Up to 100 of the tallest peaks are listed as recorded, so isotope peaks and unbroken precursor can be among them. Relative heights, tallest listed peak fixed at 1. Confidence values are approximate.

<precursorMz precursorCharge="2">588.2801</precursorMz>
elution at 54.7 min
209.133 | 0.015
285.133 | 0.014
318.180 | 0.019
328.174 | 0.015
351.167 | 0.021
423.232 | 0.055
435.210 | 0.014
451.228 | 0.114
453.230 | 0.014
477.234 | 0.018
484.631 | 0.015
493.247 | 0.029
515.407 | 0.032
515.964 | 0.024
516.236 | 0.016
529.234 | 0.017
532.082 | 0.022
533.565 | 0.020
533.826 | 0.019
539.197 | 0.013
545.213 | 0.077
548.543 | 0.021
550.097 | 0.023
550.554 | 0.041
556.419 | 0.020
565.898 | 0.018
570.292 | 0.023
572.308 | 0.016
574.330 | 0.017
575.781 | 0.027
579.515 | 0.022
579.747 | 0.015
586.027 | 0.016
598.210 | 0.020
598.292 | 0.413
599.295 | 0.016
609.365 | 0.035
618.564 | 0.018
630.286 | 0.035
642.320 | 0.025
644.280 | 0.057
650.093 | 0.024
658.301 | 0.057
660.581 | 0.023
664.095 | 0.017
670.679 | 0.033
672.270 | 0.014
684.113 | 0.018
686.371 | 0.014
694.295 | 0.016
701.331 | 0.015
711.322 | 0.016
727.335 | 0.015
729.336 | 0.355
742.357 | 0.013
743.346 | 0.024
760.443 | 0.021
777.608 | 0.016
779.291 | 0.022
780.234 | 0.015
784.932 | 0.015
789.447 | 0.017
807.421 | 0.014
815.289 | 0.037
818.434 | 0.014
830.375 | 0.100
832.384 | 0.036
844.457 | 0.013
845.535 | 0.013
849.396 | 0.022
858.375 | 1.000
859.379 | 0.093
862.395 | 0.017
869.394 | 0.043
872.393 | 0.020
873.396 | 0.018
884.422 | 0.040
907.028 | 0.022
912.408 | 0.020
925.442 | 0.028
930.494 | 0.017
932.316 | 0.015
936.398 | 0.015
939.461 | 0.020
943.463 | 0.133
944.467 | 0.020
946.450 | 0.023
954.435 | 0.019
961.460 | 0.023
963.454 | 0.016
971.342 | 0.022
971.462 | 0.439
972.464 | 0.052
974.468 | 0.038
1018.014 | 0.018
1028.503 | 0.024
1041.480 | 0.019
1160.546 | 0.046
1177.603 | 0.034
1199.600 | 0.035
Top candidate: DVVHFMELW, very strong, 99%
Modifications: none
Molecular formula: C56H78N12O14S
Theoretical neutral mass: 1174.5481 Da
Protein: Integrator complex subunit 9 (INTS9, Q9NV88)
Residues whose order the peaks leave open: D1-V2
Peak assignments: 318.18 (y2) | 862.40 (y6) | 961.46 (y7) | 451.23 (b4) | 598.29 (b5) | 729.34 (b6) | 858.38 (b7) | 971.46 (b8) | 711.32 (b6-H2O) | 477.23 (b8-H2O 2+) | 423.23 (a4) | 701.33 (a6) | 830.38 (a7) | 943.46 (a8) | 285.13 (internal HF) | 545.21 (internal HFME) | 599.30 (b5 M+1) | 859.38 (b7 M+1) | 944.47 (a8 M+1) | 972.46 (b8 M+1)

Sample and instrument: Biological source: Homo sapiens. Conditions of this sample: material: pleural effusion cells; clinical group: epithelioid malignant pleural mesothelioma; extract: HLA class I peptides (W6/32 immunoprecipitation). Undigested sample; no protease applied. Run on Bruker Daltonics timsTOF series.